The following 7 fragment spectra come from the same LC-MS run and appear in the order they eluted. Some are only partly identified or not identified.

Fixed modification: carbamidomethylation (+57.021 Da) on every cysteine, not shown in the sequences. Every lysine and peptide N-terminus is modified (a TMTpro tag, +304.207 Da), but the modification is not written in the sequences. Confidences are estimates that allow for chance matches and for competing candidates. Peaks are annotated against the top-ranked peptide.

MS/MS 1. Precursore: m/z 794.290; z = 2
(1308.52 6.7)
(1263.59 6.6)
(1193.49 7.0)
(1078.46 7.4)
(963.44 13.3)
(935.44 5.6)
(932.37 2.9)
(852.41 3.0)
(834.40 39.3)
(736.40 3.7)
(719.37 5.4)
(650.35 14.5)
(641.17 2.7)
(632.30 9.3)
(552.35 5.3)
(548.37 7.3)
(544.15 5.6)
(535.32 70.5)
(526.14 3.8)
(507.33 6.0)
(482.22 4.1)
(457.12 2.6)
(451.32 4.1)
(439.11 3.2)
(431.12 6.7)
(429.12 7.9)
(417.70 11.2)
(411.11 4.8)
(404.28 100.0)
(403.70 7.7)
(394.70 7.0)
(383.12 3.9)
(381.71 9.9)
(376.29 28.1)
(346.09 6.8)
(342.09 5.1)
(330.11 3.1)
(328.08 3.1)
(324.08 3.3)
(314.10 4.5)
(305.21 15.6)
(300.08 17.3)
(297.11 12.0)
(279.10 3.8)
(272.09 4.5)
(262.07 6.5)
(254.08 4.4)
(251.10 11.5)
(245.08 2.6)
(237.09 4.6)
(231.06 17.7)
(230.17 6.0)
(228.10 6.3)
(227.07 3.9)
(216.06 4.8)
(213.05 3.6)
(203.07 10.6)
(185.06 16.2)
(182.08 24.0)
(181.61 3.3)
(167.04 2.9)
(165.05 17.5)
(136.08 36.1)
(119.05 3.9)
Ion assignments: 136.08 immonium Y; 182.08 y1; 203.07 internal DD-CO; 227.07 internal DE-H2O; 231.06 internal DD; 245.08 internal DE; 279.10 y2-H2O; 297.11 y2; 305.21 intact tag; 346.09 internal DDD; 376.29 a1; 404.28 b1; 507.33 a2; 535.32 b2; 650.35 b3; 719.37 b4-H3PO4; 834.40 b5-H3PO4; 932.37 b5; 963.44 b6-H3PO4; 1078.46 b7-H3PO4; 1193.49 b8-H3PO4; 1308.52 b9-H3PO4
Interpretation: VMDS[Phospho]DEDDDY, probability 99%
Organism: Homo sapiens

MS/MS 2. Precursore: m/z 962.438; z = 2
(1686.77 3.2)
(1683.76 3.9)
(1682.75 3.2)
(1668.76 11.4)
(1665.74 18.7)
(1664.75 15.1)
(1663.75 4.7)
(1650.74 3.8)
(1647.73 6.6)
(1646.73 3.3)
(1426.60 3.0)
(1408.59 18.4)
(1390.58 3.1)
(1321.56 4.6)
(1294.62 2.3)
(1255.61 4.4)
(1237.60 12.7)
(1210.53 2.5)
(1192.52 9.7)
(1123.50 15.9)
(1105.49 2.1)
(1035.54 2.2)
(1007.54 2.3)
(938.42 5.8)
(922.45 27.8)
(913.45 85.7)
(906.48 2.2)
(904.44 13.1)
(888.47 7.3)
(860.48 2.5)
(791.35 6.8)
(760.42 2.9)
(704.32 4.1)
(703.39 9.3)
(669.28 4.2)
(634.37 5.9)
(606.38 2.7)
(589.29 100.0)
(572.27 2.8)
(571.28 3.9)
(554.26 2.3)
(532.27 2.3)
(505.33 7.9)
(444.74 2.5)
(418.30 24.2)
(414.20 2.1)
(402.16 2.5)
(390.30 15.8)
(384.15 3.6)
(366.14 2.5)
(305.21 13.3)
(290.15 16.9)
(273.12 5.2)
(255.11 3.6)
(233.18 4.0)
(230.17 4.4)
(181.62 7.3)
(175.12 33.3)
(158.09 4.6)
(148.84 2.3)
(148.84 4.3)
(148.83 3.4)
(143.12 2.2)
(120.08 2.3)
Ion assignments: 120.08 immonium F; 158.09 y1-NH3; 175.12 y1; 273.12 y2-NH3; 290.15 y2; 305.21 intact tag; 390.30 a1; 402.16 y3-NH3; 418.30 b1; 505.33 b2; 532.27 y4; 571.28 y5-H2O; 572.27 y5-NH3; 589.29 y5; 606.38 a3; 634.37 b3; 703.39 b4-H3PO4; 704.32 y6; 760.42 b5-H3PO4; 791.35 y7; 888.47 b6-H3PO4; 913.45 precursor-H3PO4^2; 938.42 y8; 1035.54 b7-H3PO4; 1105.49 y10-H2O; 1123.50 y10; 1192.52 y11-H3PO4; 1237.60 b9-H3PO4; 1294.62 b10-H3PO4; 1321.56 y12-H3PO4; 1408.59 y13-H3PO4
Interpretation: ISES[Phospho]GQFSDGLEDR, probability 99%
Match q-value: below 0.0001
Organism: Homo sapiens

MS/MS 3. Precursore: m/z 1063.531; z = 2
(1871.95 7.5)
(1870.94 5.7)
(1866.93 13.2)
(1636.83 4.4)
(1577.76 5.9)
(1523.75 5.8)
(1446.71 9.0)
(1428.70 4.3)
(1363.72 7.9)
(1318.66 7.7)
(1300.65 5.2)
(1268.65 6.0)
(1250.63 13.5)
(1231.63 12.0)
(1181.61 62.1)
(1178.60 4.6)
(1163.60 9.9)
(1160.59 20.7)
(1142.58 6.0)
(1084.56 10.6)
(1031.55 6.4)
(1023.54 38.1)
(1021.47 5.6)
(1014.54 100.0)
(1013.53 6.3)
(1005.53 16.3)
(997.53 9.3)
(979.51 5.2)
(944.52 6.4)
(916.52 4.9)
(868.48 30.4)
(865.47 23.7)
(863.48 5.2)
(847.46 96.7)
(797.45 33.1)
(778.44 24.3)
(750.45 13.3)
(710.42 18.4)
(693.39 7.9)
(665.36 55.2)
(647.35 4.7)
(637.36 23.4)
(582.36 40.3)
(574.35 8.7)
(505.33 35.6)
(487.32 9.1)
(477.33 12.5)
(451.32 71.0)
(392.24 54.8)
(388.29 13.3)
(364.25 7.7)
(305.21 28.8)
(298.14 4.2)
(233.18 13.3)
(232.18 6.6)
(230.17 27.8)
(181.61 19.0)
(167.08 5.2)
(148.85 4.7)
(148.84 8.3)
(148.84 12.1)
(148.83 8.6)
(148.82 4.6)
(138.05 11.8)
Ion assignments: 305.21 intact tag; 364.25 a1; 392.24 b1; 451.32 y1; 477.33 a2; 487.32 b2-H2O; 505.33 b2; 582.36 y2; 637.36 a3; 647.35 b3-H2O; 665.36 b3; 693.39 y3-NH3; 710.42 y3; 750.45 a4; 778.44 b4; 797.45 y4; 847.46 b5-H3PO4; 868.48 y5; 944.52 b6-H3PO4; 979.51 y6-H2O; 997.53 y6; 1014.54 precursor-H3PO4^2; 1031.55 b7-H3PO4; 1084.56 y7; 1160.59 b8-H3PO4; 1163.60 y8-H2O; 1181.61 y8; 1231.63 b9-H3PO4; 1250.63 y9-H3PO4; 1318.66 b10-H3PO4; 1363.72 y10-H3PO4; 1446.71 b11-H3PO4; 1523.75 y11-H3PO4; 1577.76 b12-H3PO4; 1636.83 y12-H3PO4
Interpretation: SLCLS[Phospho]PSEASQMK, probability 98%
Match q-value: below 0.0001
Organism: Homo sapiens

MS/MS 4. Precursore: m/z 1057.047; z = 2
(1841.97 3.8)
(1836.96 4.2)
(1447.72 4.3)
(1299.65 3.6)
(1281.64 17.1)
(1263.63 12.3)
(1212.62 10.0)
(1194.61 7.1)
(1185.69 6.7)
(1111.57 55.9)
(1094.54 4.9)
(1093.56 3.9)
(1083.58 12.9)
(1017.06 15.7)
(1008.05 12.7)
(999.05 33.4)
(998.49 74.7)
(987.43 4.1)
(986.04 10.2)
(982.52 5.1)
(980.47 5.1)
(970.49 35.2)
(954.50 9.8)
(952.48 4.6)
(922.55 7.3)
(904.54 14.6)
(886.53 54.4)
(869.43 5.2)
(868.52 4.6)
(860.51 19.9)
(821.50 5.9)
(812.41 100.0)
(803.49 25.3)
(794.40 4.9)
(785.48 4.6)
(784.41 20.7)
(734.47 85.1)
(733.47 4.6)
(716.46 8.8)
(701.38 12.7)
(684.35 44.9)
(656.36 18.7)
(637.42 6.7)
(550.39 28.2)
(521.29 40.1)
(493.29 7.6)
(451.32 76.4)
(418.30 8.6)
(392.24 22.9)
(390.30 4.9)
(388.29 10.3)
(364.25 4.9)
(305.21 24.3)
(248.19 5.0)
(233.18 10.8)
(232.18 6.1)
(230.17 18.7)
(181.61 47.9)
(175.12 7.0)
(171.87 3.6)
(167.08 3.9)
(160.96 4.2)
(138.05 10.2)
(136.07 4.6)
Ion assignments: 136.07 immonium Y; 305.21 intact tag; 364.25 a1; 392.24 b1; 451.32 y1; 493.29 a2; 521.29 b2; 550.39 y2; 637.42 y3; 656.36 a3; 684.35 b3; 716.46 y4-H2O; 734.47 y4; 784.41 a4; 794.40 b4-H2O; 803.49 y5-H3PO4; 812.41 b4; 904.54 y6-H3PO4; 970.49 a5; 980.47 b5-H2O; 998.49 b5; 1008.05 precursor-H3PO4^2; 1083.58 a6; 1093.56 b6-H2O; 1094.54 b6-NH3; 1111.57 b6; 1194.61 b7-H2O; 1212.62 b7; 1281.64 b8-H3PO4
Interpretation: SEYQWITS[Phospho]PSVK, probability 95%
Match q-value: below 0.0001
Organism: Homo sapiens

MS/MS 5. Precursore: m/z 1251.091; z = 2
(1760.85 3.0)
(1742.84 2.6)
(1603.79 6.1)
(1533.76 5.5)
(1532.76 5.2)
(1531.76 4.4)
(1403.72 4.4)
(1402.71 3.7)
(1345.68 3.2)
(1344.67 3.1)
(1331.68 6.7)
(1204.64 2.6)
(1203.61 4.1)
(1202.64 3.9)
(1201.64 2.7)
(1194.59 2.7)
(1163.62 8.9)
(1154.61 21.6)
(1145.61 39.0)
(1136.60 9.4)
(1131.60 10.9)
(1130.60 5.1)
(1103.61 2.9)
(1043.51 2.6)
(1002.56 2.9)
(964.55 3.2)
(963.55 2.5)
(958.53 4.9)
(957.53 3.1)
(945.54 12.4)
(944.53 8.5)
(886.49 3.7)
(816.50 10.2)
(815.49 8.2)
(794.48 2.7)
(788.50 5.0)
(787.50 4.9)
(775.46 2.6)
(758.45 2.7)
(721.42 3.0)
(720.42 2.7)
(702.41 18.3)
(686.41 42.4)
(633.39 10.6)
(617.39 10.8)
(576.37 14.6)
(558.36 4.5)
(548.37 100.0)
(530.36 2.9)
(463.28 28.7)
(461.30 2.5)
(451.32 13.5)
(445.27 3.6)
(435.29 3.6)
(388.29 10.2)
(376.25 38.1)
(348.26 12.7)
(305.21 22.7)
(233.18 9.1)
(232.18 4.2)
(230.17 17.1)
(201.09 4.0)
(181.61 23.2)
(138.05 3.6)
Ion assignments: 201.09 internal EA; 305.21 intact tag; 348.26 a1; 376.25 b1; 435.29 a2; 445.27 b2-H2O; 451.32 y1; 463.28 b2; 530.36 y2-H2O; 548.37 y2; 558.36 b3-H2O; 576.37 b3; 617.39 y3-H3PO4; 633.39 b4; 702.41 b5-H3PO4; 775.46 y5-H3PO4; 815.49 b6-H3PO4; 944.53 b7-H3PO4; 1130.60 b9-H3PO4; 1201.64 b10-H3PO4; 1202.64 b10-H3PO4 isotope
Interpretation: ASLGS[Phospho]LEGEAEAEASS[Phospho]PK, probability 95%
Organism: Homo sapiens

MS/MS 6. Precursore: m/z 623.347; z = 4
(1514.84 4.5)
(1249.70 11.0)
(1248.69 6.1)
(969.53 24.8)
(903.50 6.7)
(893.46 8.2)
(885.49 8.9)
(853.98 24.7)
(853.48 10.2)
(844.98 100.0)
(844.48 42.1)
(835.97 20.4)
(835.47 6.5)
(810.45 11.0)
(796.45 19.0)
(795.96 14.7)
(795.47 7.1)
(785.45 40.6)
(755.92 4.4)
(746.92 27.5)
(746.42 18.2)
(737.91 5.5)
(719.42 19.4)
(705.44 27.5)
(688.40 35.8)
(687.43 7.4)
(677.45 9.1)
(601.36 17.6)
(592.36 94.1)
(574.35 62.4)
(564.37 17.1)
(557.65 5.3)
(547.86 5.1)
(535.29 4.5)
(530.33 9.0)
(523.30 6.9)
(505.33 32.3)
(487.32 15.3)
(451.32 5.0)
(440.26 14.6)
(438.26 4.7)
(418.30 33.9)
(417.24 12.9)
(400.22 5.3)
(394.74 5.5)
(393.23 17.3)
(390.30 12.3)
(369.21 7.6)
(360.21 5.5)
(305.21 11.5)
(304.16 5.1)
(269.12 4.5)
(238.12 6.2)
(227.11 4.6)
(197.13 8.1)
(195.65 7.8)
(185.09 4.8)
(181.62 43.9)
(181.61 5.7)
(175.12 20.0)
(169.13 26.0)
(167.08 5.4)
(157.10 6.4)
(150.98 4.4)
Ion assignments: 157.10 internal PS-CO; 167.08 internal PS-H2O; 169.13 internal PV-CO; 175.12 y1; 185.09 internal PS; 197.13 internal PV; 304.16 y2; 305.21 intact tag; 369.21 internal PSAI; 390.30 a1; 393.23 y7^2; 400.22 y3-NH3; 417.24 y3; 418.30 b1; 440.26 internal PVSR; 487.32 b2-H2O; 505.33 b2; 530.33 y4; 564.37 a3; 574.35 b3-H2O; 592.36 b3; 601.36 y5; 677.45 a4; 687.43 b4-H2O; 688.40 y6; 705.44 b4; 746.42 y14-H3PO4^2; 746.92 y14-H3PO4^2 isotope; 785.45 y7; 795.96 y15-H3PO4^2; 796.45 y15-H3PO4^2 isotope; 844.48 y16-H3PO4^2; 893.46 y16^2; 969.53 y9; 1248.69 y12-H3PO4
Interpretation: ISSLPVSRPIS[Phospho]PSPSAILER, probability 85%; ISSLPVS[Phospho]RPISPSPSAILER, probability 10%
The doubt is over which residue is modified.
Organism: Homo sapiens

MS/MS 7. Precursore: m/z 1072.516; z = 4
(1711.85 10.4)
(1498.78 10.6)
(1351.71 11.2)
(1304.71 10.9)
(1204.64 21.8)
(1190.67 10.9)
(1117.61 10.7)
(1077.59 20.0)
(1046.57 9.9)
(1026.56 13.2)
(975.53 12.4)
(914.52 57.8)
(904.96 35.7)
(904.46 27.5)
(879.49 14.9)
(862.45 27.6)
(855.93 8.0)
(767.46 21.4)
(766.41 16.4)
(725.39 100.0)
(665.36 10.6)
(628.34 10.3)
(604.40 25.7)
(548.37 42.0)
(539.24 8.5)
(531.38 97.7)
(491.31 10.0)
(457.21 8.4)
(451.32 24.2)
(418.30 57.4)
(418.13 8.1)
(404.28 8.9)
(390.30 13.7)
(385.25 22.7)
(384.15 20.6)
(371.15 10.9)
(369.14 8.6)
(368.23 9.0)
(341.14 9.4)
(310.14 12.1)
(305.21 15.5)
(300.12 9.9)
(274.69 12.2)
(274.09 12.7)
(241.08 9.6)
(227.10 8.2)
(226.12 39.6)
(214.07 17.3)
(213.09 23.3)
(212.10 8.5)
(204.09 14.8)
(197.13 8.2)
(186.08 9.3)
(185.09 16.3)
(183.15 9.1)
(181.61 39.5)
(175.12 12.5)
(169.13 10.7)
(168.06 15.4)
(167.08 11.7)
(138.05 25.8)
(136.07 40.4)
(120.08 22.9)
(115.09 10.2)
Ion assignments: 120.08 immonium F; 136.07 immonium Y; 167.08 internal PS-H2O; 175.12 y1; 185.09 internal PS; 212.10 internal PN; 213.09 internal PD; 227.10 internal EP; 300.12 internal PSD; 305.21 intact tag; 310.14 internal PPD; 341.14 internal PGGE; 368.23 y3-NH3; 371.15 internal PSDA; 384.15 internal PNGD; 385.25 y3; 390.30 a1; 418.30 b1; 457.21 internal PPDF; 531.38 b2; 628.34 y6; 725.39 y7; 855.93 y16^2; 862.45 y8; 904.46 y17^2; 904.96 y17^2 isotope; 914.52 b6; 975.53 y9; 1046.57 y10; 1077.59 b7; 1117.61 y11; 1190.67 b8; 1204.64 y12; 1304.71 b9; 1351.71 y13; 1498.78 y14
Interpretation: LLPNGDYLNVS[Phospho]PSDAVTTGT[Phospho]PPDFFSAALHPGGEPLR, probability 40%; LLPNGDYLNVS[Phospho]PS[Phospho]DAVTTGTPPDFFSAALHPGGEPLR, probability 20%; LLPNGDYLNVS[Phospho]PSDAVT[Phospho]TGTPPDFFSAALHPGGEPLR, probability 10%; LLPNGDYLNVS[Phospho]PSDAVTT[Phospho]GTPPDFFSAALHPGGEPLR, probability 10%
The doubt is over which residue is modified.

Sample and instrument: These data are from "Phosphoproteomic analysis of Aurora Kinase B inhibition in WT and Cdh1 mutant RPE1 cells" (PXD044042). Organism of origin: Homo sapiens. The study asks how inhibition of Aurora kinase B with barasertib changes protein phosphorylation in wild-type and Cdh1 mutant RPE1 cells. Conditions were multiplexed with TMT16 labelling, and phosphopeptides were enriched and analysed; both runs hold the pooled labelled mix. Recorded for this sample: strain: RPE1; material: cells; tmt mix: wild type and Cdh1 mutant, barasertib and untreated. Cleaved with trypsin. Mass spectrometer: Orbitrap Eclipse. Fragmentation method: HCD.